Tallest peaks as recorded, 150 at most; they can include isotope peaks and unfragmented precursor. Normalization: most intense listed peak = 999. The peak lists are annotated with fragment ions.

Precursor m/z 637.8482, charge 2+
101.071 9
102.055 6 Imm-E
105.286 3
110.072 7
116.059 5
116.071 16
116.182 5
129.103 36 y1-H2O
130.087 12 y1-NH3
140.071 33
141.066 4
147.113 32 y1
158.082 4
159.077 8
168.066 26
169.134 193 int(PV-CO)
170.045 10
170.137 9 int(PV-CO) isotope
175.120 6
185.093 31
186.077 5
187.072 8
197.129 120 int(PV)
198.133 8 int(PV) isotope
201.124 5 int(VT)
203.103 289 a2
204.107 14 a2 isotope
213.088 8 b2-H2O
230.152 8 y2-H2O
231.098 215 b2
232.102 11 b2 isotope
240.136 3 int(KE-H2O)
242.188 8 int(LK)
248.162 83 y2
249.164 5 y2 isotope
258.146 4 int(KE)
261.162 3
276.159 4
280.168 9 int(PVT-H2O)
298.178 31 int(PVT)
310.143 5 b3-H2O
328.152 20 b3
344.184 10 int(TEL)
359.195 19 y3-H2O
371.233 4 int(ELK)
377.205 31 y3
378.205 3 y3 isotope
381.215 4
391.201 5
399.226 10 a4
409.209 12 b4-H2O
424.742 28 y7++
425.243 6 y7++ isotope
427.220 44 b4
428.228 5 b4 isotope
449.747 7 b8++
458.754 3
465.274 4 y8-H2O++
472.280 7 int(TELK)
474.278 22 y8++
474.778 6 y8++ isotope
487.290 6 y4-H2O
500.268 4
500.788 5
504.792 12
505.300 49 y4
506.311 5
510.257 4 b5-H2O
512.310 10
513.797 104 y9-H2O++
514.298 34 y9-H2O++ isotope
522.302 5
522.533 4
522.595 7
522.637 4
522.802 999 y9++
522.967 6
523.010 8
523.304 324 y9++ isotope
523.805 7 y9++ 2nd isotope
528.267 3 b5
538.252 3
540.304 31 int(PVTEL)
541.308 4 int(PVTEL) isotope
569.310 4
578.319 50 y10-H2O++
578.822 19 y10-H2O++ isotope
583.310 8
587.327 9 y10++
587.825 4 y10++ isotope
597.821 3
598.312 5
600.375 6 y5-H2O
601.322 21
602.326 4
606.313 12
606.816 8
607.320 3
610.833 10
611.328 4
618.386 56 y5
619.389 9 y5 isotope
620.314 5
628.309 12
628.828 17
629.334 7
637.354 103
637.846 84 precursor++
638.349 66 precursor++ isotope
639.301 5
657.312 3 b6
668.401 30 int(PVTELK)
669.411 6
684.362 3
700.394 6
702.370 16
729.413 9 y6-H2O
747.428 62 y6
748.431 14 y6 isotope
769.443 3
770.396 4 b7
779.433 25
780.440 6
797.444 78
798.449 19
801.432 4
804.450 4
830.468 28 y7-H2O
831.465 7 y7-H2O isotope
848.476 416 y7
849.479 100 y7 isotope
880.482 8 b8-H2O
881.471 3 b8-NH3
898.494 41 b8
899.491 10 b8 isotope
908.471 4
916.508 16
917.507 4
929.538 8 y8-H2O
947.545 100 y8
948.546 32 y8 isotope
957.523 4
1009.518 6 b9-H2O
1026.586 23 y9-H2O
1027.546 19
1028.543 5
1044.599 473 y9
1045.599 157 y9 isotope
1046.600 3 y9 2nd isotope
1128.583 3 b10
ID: TEPVTELKETK
Chance of being right: 99%
Other contenders: n/a
Elemental formula: C55H95N13O21 | Mass error: +4.2 ppm | Backbone bonds with an ion: 10 of 10 | Protein's organism: Methanococcus maripaludis | Neutral mass: 1273.682 Da | Order taken from the database: none

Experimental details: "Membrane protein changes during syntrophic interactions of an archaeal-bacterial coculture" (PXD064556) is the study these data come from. Species listed for the study: Nitratidesulfovibrio vulgaris str. Hildenborough and Methanococcus maripaludis S2. The sample: material: whole cells; medium: CCMA medium, anaerobic, 37 °C; time: stationary phase. Proteins were subjected to digestion with trypsin. Recorded with HCD fragmentation (instrument: Orbitrap Exploris 480).